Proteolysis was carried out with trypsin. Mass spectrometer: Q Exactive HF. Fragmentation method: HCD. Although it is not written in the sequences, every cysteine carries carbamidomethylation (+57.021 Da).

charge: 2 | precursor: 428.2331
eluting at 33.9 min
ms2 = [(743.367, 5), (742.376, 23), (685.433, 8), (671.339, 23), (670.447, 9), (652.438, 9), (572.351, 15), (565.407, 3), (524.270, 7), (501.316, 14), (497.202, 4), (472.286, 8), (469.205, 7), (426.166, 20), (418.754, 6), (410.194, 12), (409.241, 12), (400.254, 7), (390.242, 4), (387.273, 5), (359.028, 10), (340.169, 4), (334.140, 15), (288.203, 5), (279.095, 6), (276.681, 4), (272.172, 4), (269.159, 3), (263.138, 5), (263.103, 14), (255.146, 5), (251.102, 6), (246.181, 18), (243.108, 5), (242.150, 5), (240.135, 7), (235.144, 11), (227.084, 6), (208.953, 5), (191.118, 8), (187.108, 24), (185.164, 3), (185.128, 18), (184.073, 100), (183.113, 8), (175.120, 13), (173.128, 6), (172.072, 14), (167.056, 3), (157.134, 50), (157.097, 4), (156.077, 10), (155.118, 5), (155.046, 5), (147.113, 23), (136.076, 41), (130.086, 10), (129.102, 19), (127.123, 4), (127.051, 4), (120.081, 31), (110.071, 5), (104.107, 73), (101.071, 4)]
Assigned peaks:
147.113 → y1+
246.181 → y2+
409.241 → y3+
524.270 → y4+
671.339 → y5+
742.376 → y6+
185.128 → b2+
129.102 → y1-H2O+
130.086 → y1-NH3+
157.134 → a2+
334.140 → AFD internal
426.166 → FDY internal
497.202 → AFDY internal
120.081 → Imm-F
136.076 → Imm-Y
ID: LAFDYVK
Estimated confidence: 0.99
Modifications: none | Precursor error: -2.5 ppm | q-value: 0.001 | Residues the ladder does not order: none